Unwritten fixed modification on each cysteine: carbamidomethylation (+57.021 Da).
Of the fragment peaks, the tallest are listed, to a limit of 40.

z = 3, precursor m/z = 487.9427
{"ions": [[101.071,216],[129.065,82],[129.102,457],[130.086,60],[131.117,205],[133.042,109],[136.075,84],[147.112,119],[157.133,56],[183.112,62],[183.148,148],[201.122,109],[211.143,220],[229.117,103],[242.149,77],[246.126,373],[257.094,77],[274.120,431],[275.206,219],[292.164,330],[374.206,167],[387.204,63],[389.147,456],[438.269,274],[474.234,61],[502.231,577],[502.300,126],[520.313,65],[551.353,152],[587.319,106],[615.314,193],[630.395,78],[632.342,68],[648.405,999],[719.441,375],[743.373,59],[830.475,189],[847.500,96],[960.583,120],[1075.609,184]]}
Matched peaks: 101.071 -> Q immonium | 129.102 -> y(1)-H2O | 130.086 -> y(1)-NH3 | 133.042 -> C(cam) immonium | 136.075 -> Y immonium | 147.112 -> y(1) | 183.148 -> internal-PL-CO | 201.122 -> internal-LD-CO | 211.143 -> internal-PL | 229.117 -> internal-LD | 242.149 -> internal-LQ | 246.126 -> a(2) | 274.120 -> b(2) | 275.206 -> y(2) | 292.164 -> internal-YK | 374.206 -> internal-PLY | 387.204 -> b(3) | 389.147 -> internal-CLD | 438.269 -> y(3) | 474.234 -> a(4) | 502.231 -> b(4) | 502.300 -> internal-PLYK | 551.353 -> y(4) | 587.319 -> a(5) | 615.314 -> b(5) | 648.405 -> y(5) | 719.441 -> y(6) | 743.373 -> b(6) | 830.475 -> y(7)-NH3 | 847.500 -> y(7) | 960.583 -> y(8) | 1075.609 -> y(9)
Suggested sequence: ICLDLQAPLYKK, probability 0.99
Modified residues: only the fixed ones | Formula: C67H112N16O18S | Calculated monoisotopic mass: 1460.8061 Da | Error: +0.1 ppm | Intensity explained: 91% | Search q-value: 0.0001 | Organism: Homo sapiens | Measured neutral mass: 1460.806 Da | Residues whose order the peaks leave open: I1-C2

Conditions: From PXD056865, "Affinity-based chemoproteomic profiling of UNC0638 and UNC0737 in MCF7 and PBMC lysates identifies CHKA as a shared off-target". This sample is of Homo sapiens origin. Affinity-based chemoproteomics was used to find protein targets of the G9a/GLP inhibitor UNC0638 and its inactive control UNC0737. A biotinylated UNC0638 analogue on streptavidin beads enriched binders from MCF7 or PBMC lysates pre-incubated with DMSO, UNC0638 or UNC0737 as competitors. The digest was prepared with trypsin. Mass spectrometer used: Q Exactive. Charge deconvolution was applied to those fragments whose charge was readable.